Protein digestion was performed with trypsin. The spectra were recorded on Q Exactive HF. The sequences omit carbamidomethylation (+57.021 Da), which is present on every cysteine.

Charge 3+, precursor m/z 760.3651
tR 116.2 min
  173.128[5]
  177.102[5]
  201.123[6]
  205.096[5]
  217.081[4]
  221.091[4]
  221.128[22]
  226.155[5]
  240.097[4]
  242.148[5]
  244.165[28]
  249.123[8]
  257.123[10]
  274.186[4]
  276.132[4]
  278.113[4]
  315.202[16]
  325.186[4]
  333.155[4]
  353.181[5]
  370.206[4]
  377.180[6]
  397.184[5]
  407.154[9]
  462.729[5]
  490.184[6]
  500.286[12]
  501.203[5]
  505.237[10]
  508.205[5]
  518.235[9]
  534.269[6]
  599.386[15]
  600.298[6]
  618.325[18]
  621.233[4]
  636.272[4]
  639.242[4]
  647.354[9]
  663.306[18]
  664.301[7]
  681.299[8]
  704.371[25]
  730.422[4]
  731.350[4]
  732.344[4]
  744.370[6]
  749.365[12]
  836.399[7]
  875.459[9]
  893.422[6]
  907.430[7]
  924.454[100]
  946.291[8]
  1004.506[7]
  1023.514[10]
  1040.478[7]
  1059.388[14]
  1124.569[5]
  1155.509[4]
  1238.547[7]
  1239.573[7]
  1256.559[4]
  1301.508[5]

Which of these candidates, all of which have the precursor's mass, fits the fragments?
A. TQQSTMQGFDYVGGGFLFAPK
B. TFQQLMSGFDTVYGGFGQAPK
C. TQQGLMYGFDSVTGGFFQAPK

B. Compare the matched b and y ions: 2 for A, 19 for B and 2 for C.

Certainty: 0.99
Annotation: 924.454 y9, 244.165 y2, 704.371 y7, 221.128 a2, 618.325 b5, 315.202 y3, 500.286 y5, 749.365 b6, 257.123 int QQ, 505.237 b4, 1023.514 y10, 647.354 y6, 407.154 int SGFD, 249.123 b2, 907.430 y9-NH3, 1238.547 b11-H2O, 836.399 b7, 1040.478 b9, 744.370 y8-NH3, 377.180 b3, 893.422 b8, 201.123 int TV, 462.729 y9(2+), 173.128 int TV-CO, 177.102 int GF-CO, 226.155 y2-H2O, 242.148 int QL, 1124.569 y11, 205.096 int GF, 276.132 int FQ, 1256.559 b11, 333.155 int FGQ, 217.081 int DT, 221.091 int YG, 278.113 int YGG, 370.206 int QQL, 732.344 b6-NH3, 1155.509 b10, 731.350 b6-H2O